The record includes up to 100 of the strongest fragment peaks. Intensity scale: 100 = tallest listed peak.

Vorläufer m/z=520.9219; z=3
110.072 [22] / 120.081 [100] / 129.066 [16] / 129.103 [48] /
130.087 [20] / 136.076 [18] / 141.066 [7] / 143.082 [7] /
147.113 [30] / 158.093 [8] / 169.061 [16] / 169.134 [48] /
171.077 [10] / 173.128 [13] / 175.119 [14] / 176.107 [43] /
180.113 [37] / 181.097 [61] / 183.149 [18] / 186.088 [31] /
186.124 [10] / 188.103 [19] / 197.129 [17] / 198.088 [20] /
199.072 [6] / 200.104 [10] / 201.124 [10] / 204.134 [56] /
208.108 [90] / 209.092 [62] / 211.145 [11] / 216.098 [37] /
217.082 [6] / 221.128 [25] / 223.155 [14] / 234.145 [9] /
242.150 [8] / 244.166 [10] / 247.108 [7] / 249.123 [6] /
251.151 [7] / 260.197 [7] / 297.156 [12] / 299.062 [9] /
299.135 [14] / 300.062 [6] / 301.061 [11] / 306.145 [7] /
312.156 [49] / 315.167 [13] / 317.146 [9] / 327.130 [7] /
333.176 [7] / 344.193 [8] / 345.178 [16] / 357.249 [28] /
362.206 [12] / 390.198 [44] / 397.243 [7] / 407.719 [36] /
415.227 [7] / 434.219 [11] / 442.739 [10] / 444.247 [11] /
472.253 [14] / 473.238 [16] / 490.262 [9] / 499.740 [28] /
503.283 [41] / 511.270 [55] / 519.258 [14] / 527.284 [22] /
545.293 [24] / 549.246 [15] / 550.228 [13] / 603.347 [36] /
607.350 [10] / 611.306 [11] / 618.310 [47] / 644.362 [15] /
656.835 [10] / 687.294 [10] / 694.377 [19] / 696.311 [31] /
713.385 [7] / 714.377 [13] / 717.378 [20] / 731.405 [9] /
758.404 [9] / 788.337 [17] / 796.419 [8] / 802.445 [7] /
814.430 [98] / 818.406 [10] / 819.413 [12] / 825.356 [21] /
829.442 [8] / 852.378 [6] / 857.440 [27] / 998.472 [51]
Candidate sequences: {"FTNTVPLTHC[+57.0215]NEK": "99%"}
PTMs: carbamidomethylation on C10 | Calculated mass: 1559.7402 Da | Explained intensity: 21% | Measured neutral mass: 1559.744 Da | Residues the ladder does not order: F1-T2, N3-V5, P6-L7, N11-E12
Assignments:
immonium F	120.081
y8	998.472
y1-H2O	129.103
y3	390.198
y1	147.113
y8++	499.740
b8-NH3	857.440
a2	221.128
immonium H	110.072
y1-NH3	130.087
y6	788.337
y4	550.228
y5	687.294
b2	249.123
Probable co-eluting peptide: QPPVDLGEGK [z=2] - y2 204.134, y3 333.176, y5 503.283, y6 618.310, y7 717.378, y8 814.430

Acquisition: Proteolysis: trypsin. Dissociation method: HCD.